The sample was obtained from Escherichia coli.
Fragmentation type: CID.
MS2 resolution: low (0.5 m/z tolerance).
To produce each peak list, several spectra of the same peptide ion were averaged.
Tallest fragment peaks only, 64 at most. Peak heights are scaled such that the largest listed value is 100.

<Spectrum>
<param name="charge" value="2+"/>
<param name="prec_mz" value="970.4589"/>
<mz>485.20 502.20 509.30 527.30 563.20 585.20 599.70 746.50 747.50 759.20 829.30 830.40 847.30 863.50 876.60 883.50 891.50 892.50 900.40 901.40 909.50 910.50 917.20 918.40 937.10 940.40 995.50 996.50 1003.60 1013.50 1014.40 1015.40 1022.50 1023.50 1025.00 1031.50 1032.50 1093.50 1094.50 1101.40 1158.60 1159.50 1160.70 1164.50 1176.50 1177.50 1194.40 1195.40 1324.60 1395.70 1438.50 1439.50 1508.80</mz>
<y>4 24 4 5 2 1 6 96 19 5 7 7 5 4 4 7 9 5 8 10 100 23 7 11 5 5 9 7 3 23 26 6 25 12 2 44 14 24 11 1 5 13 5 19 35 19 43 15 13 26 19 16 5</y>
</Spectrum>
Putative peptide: DNTTIAC(+57.02)AALYPFPEEK
Confidence: firm, 99%
Molecular formula: C86H130N20O29S
Matched intensity: 86%
Backbone bonds with an ion: 9 of 16
Order not shown by the fragments: D1-T4, P12-F13, P14-K17
Interpreted peaks: 909.50 y7, 746.50 y6, 1031.50 b10, 1194.40 b11, 1176.50 b11-H2O, 1014.40 b10-NH3, 1395.70 y12, 1022.50 y8, 1093.50 y9, 502.20 y4, 1013.50 b10-H2O, 910.50 y7 iso1, 1164.50 y10, 747.50 y6 iso1, 1438.50 b13, 1439.50 b13 iso1, 1195.40 b11 iso1, 1032.50 b10 iso1, 1324.60 y11, 1023.50 y8 iso1, 1094.50 y9 iso1, 918.40 b9, 901.40 b9-NH3, 891.50 y7-H2O, 900.40 b9-H2O, 829.30 b8-H2O, 1015.40 b10-NH3 iso1, 1508.80 y13, 847.30 b8, 527.30 b5-H2O, 759.20 b7-NH3, 892.50 y7-H2O iso1, 485.20 y4-NH3